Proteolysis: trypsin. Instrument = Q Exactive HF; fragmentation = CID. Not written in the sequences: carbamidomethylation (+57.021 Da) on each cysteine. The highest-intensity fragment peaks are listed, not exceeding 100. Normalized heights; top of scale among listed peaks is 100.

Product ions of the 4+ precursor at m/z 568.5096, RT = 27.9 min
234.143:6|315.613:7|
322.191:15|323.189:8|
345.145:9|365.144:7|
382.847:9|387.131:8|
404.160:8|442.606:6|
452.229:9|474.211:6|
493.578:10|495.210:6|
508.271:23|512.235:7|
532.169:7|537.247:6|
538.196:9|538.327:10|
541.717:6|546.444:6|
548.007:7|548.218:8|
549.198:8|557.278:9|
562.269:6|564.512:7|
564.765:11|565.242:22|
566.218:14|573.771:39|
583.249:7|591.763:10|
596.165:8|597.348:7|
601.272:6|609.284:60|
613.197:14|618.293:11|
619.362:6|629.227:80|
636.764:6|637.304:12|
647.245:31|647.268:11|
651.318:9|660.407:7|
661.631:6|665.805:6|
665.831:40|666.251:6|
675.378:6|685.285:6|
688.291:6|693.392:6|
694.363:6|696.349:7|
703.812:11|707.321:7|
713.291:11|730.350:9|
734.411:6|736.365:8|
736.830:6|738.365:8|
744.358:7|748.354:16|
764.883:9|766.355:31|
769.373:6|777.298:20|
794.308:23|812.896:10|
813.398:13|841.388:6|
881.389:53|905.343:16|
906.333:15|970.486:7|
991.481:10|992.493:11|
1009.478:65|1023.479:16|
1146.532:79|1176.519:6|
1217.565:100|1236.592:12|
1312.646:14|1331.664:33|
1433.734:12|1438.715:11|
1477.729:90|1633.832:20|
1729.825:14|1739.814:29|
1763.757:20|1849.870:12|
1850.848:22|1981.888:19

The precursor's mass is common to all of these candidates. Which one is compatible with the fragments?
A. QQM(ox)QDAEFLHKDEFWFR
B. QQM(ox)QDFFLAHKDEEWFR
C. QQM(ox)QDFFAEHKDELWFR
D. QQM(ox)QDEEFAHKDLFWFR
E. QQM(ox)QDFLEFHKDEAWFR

B, which is QQM(ox)QDFFLAHKDEEWFR.

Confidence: confident, 99%
Peak annotations:
322.191 y2
508.271 y3
637.304 y4
766.355 y5
881.389 y6
1009.478 y7
1146.532 y8
573.771 y8++
382.847 y8+++
1217.565 y9
609.284 y9++
665.831 y10++
1477.729 y11
812.896 y12++
1739.814 y13
404.160 b3
647.245 b5
794.308 b6
1763.757 b14
748.354 y5-H2O
991.481 y7-H2O
564.765 y8-H2O++
1312.646 y10-H2O
730.350 y11-H2O++
1849.870 y14-H2O
1850.848 y14-NH3
387.131 b3-NH3
583.249 b5-CH4SO
629.227 b5-H2O
777.298 b6-NH3
538.196 internal M(ox)QDF
813.398 y12++ M+1
992.493 y7-H2O M+1